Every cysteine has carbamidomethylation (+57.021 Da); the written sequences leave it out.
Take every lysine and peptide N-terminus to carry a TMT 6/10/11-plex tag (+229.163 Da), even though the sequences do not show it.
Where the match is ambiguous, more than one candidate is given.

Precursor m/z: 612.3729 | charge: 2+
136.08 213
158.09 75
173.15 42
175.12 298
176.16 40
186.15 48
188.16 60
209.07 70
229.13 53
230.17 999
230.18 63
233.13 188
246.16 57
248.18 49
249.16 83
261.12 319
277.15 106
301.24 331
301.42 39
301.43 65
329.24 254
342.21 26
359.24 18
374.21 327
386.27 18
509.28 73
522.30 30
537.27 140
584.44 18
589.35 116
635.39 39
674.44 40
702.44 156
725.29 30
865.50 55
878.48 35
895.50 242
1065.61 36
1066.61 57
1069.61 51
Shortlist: {"VPYLYIAR": 0.99}
Modifications: only the fixed ones; Chemical formula: C57[13C]4H95N12[15N]O13; Mass error: +2.9 ppm; Explained intensity: 85%; Bond coverage: 6 of 7; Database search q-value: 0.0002; Protein: NACHT and WD repeat domain-containing protein 2 (Nwd2, Q6P5U7); Organism: Mus musculus; Observed mass: 1222.731 Da; Order not shown by the fragments: P2-Y3
Explained peaks:
136.08 213 Imm-Y
158.09 75 y1-NH3
173.15 42 ?
175.12 298 y1
176.16 40 ?
186.15 48 ?
188.16 60 ?
209.07 70 ?
229.13 53 y2-NH3
230.17 999 tag ion
230.18 63 ?
233.13 188 internal-PY-CO
246.16 57 y2
248.18 49 ?
249.16 83 internal-YL-CO
261.12 319 internal-PY
277.15 106 internal-YL
301.24 331 a1
301.42 39 ?
301.43 65 ?
329.24 254 b1
342.21 26 y3-NH3
359.24 18 y3
374.21 327 internal-PYL
386.27 18 ?
509.28 73 ?
522.30 30 y4
537.27 140 internal-PYLY
584.44 18 ?
589.35 116 b3
635.39 39 y5
674.44 40 a4
702.44 156 b4
725.29 30 ?
865.50 55 b5
878.48 35 y7-NH3
895.50 242 y7
1065.61 36 ?
1066.61 57 ?
1069.61 51 ?

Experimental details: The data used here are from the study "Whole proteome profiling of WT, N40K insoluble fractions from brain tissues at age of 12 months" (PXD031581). The sample was taken from Mus musculus. Experimental condition: run type: fraction series; material: hippocampus; time: 12 months of age; extract: RIPA-insoluble fraction (8 M urea, 2% SDS); tmt mix: wild type and N40K transgenic; fraction: 35. Protein digestion was performed with trypsin. Tandem mass spectra were obtained on Q Exactive HF by means of HCD fragmentation.